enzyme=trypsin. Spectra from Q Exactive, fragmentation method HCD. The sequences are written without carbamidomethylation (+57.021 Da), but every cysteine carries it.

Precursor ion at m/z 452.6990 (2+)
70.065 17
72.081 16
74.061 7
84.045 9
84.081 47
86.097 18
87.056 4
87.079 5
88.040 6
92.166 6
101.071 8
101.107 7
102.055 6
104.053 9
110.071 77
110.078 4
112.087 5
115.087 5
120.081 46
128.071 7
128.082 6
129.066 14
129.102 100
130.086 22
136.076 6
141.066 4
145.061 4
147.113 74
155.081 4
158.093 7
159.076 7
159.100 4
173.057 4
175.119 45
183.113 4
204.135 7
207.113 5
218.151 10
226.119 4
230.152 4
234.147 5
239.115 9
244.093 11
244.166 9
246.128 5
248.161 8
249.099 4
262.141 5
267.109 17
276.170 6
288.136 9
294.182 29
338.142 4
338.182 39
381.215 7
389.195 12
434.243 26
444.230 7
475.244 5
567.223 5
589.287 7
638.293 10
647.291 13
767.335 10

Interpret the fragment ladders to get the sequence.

The neutral mass is 903.383 Da for the 2+ precursor at m/z 452.6990.

The y series goes from the C-terminus, and its starting value is water plus a proton (19.018):
y1 175.119: +156.101 = R
y2 338.182: +163.063 = Y
y(n) 638.293: +300.111 = a gap consistent with H + Y, or N + W
y(n) 767.335: +129.042 = E
Last y ion to MH+: 137.06 = H

The b ladder begins at 1.007 (a proton) and is read from the N-terminus:
b2 267.109: +266.102 = a gap consistent with E + H
b3 338.142: +71.033 = A
b5 567.223: +229.081 = a gap consistent with D + N
Remainder from the last b ion to MH+ minus water: 319.16 = a gap consistent with R + Y

These steps get as far as HEA{229.081}YR, leaving the gaps open.

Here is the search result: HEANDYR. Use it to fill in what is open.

- ND: calculated 229.070, observed 229.081
Calculated mass 903.383 Da; observed 903.383 Da.

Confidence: 98%
Peaks accounted for: 84.045 immonium E-H2O; 87.056 immonium N; 88.040 immonium D; 102.055 immonium E; 110.071 immonium H; 112.087 immonium R-NH3; 136.076 immonium Y; 158.093 y1-NH3; 175.119 y1; 239.115 a2; 249.099 b2-H2O; 267.109 b2; 338.142 b3; 338.182 y2; 567.223 b5; 638.293 y5; 767.335 y6